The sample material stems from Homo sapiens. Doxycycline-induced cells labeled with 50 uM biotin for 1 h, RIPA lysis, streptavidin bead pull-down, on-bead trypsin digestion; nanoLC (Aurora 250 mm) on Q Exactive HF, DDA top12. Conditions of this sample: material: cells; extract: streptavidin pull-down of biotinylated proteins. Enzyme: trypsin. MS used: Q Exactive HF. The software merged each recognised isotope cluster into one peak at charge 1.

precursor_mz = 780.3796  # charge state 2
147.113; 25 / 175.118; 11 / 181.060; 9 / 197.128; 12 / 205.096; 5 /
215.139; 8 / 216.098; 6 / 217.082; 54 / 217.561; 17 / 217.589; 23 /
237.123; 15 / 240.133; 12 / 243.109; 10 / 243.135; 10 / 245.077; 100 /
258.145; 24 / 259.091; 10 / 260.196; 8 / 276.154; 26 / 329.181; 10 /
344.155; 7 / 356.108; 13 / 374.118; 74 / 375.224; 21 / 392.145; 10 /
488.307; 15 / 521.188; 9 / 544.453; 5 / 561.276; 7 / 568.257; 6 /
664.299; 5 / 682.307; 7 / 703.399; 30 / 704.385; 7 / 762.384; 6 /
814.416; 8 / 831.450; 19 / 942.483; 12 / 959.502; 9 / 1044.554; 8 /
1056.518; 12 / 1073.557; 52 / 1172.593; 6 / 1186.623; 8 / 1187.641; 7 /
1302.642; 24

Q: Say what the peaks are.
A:
| m/z | ion |
|---|---|
| 147.113 | y1 |
| 276.154 | y2 |
| 375.224 | y3 |
| 488.307 | y4 |
| 703.399 | y6 |
| 831.450 | y7 |
| 1073.557 | y9 |
| 245.077 | b2 |
| 374.118 | b3 |
| 258.145 | y2-H2O |
| 942.483 | y8-NH3 |
| 1056.518 | y9-NH3 |
| 356.108 | b3-H2O |
| 217.082 | a2 |
| 215.139 | int(EI-CO) |
| 216.098 | int(QS) |
| 243.109 | int(NQ) |
| 243.135 | int(EI) |
| 259.091 | int(EE) |
| 329.181 | int(SQL) |
| 344.155 | int(QQS) |

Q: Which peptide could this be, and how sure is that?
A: DEEINQQSQLVEK
Assignment confidence: confident

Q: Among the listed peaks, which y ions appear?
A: y1, y2, y3, y4, y6, y7 and y9.

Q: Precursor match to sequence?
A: The calculated m/z is 780.3810, so the error is -1.8 ppm.